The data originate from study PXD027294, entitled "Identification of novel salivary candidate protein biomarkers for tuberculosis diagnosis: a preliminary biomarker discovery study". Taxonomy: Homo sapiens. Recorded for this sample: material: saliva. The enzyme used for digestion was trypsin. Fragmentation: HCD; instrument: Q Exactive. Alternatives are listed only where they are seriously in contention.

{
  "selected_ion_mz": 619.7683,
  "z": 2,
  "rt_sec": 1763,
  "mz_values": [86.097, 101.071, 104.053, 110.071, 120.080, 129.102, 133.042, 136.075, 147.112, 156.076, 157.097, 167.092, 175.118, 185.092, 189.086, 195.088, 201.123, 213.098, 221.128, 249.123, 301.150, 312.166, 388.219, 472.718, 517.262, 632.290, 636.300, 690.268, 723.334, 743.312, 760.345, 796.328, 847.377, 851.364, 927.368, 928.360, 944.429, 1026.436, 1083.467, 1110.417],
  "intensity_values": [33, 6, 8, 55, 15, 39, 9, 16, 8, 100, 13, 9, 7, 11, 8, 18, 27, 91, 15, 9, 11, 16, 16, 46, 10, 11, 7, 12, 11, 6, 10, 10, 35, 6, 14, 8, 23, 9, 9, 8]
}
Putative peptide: KGDTFSC[Carbamidomethyl]MVGH
Chance of being right: 99%
Mass error: +0.1 ppm | Matched intensity: 59% | Measured neutral mass: 1237.522 Da | Cleavage: one end was not made by the enzyme | Order not shown by the fragments: K1-D3, T4-F5
Assigned peaks:
  104.053 imm. M
  110.071 imm. H
  120.080 imm. F
  129.102 internal VG-CO
  133.042 imm. C(cam)
  156.076 y1
  157.097 internal VG
  195.088 y2-H2O
  213.098 y2
  221.128 internal TF-CO
  249.123 internal TF
  301.150 b3
  312.166 y3
  636.300 b6
  690.268 y6
  796.328 b7
  927.368 b8
  1026.436 b9
  1083.467 b10